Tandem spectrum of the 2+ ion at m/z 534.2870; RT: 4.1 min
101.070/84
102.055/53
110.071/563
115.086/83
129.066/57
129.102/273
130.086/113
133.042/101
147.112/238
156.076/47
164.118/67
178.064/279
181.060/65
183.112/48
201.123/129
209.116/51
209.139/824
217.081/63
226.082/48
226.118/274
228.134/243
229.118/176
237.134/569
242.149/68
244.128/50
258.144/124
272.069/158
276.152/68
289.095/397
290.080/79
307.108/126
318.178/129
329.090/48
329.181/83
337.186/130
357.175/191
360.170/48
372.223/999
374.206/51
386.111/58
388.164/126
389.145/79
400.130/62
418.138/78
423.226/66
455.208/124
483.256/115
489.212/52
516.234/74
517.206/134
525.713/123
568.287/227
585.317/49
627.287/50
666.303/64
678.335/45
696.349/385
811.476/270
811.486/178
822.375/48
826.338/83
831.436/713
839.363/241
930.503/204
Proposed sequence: HVSMLQPQK
Conf.: very high
Error: +0.1 ppm | Bonds covered: 6 of 8 | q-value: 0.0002 | Stretches of unproven order: S3-M4, P7-Q8
Assigned peaks: y1+ +K (147.112), y3+ +PQ (372.223), y7+ (831.436), y8+ +V (930.503), b2+ +HV (237.134), b4+ +SM (455.208), b5+ +L (568.287), b6+ +Q (696.349), y1-H2O+ (129.102), y1-NH3+ (130.086), y2-NH3+ (258.144), y4-NH3+ (483.256), b6-H2O+ (678.335), a2+ (209.139), int QP (226.118), int LQ (242.149), Imm-Q (101.070), Imm-H (110.071)

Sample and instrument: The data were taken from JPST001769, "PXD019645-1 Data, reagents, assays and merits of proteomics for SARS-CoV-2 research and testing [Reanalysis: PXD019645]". enzyme=trypsin. Analysis was carried out on Orbitrap Fusion Lumos.